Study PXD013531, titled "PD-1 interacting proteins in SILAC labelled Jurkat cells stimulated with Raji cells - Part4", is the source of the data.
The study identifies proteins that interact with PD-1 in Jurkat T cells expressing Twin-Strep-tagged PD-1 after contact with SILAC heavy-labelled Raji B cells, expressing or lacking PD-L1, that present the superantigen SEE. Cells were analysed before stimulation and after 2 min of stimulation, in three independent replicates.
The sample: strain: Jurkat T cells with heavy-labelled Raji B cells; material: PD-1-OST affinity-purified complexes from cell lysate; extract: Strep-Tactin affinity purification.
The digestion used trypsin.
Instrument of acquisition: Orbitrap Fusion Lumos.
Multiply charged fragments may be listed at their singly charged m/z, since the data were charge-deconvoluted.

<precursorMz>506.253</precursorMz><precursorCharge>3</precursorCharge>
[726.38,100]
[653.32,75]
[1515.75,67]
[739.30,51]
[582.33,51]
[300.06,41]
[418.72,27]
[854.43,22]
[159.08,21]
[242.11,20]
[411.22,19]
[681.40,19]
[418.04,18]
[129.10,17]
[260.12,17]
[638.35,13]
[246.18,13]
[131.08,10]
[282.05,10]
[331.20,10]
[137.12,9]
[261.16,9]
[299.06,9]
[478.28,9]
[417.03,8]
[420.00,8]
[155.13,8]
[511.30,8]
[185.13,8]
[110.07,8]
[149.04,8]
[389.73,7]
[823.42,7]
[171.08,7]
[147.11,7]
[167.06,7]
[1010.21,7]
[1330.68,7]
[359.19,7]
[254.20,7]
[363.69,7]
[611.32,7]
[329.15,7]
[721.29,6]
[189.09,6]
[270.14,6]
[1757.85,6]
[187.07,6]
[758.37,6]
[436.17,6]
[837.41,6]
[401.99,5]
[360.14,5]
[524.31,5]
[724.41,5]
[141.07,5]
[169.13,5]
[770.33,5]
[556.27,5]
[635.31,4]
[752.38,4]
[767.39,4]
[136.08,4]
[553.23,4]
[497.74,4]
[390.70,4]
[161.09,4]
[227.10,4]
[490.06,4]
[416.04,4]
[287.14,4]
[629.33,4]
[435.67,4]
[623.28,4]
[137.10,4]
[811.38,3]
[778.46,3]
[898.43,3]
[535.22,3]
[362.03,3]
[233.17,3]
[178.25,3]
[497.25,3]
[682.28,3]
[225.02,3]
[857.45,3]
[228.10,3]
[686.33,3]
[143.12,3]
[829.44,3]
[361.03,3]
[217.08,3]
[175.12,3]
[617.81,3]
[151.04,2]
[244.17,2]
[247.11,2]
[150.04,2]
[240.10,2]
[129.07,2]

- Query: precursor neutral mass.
  1515.737 Da, from (m/z − 1.00728) × 3.

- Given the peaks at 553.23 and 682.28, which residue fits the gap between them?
  The gap is 129.05, which matches glutamate (E), residue mass 129.04.

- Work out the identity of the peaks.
  y1 +K(+8) = 155.13 | y2 +V = 254.20 | y4 +EQ = 511.30 | y5 +A = 582.33 | y6 +V = 681.40 | y7 +P = 778.46 | y7^2 = 389.73 | y12 = 1330.68 | b2 +GE = 187.07 | b5 +DK(+8)D = 553.23 | b6 +E = 682.28 | b7 +G = 739.30 | y1-18 = 137.12 | b5-18 = 535.22 | b7-18 = 721.29 | b12-18^2 = 623.28 | a2 = 159.08 | int(AEQ) = 329.15

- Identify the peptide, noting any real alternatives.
  GEDK(+8)DEGPVAEQVK(+8) (high)

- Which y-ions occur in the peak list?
  y1, y2, y4, y5, y6, y7 and y12.

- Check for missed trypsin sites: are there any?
  No missed cleavages.